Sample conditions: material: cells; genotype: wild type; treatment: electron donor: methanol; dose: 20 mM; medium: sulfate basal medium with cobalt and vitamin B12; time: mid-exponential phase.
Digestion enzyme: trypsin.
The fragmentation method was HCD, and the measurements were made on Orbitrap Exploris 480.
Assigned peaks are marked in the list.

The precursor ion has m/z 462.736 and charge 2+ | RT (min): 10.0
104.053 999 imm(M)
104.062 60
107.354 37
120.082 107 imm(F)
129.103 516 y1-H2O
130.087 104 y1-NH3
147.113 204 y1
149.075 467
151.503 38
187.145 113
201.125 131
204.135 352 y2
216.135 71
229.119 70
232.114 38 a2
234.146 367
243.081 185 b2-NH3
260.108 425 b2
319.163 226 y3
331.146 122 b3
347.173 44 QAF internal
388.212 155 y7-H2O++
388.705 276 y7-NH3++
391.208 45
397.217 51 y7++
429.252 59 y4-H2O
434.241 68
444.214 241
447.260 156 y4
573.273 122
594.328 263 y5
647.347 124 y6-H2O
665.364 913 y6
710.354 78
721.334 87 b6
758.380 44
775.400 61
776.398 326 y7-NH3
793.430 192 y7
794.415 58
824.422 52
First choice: MQAFKDGK, 0.99
Chemical formula: C40H65N11O12S
Calculated monoisotopic mass: 923.4535 Da
Matched intensity: 74%
Bond coverage: 7 of 7
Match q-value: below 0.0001
Source protein: Cytochrome C (C3Y92_17290, A0A4P6HNS2)
Location: 56-63
Neutral mass: 923.457 Da
Order not fixed by the main ion series: none